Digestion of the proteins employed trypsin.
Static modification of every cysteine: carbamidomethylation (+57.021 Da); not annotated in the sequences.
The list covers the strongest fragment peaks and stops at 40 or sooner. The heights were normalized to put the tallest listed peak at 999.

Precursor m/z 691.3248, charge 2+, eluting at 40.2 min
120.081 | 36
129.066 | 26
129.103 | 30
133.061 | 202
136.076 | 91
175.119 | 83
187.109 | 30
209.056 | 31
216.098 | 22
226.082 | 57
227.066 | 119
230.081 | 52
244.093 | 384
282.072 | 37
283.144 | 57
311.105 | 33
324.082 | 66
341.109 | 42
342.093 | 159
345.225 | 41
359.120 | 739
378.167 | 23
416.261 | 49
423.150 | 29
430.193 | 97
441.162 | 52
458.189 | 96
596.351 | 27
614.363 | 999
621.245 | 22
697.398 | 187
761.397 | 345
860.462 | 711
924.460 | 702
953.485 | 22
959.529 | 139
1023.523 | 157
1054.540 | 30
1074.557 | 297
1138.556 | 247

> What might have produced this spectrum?
  DQDVYM(ox)PTAGLR	0.99

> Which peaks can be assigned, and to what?
internal AG (129.066) | immonium Y (136.076) | y1+ (175.119) | a2+ (216.098) | b2-H2O+ (226.082) | b2-NH3+ (227.066) | b2+ (244.093) | internal YM(ox) (311.105) | b3-H2O+ (341.109) | b3-NH3+ (342.093) | y3+ (345.225) | b3+ (359.120) | internal DVY (378.167) | y4+ (416.261) | a4+ (430.193) | b4-NH3+ (441.162) | b4+ (458.189) | y6-H2O+ (596.351) | y6+ (614.363) | b5+ (621.245) | y7-CH4SO+ (697.398) | y7+ (761.397) | y8-CH4SO+ (860.462) | y8+ (924.460) | y9-CH4SO+ (959.529) | y9+ (1023.523) | y10-CH4SO+ (1074.557) | y10+ (1138.556)

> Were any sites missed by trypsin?
There are none.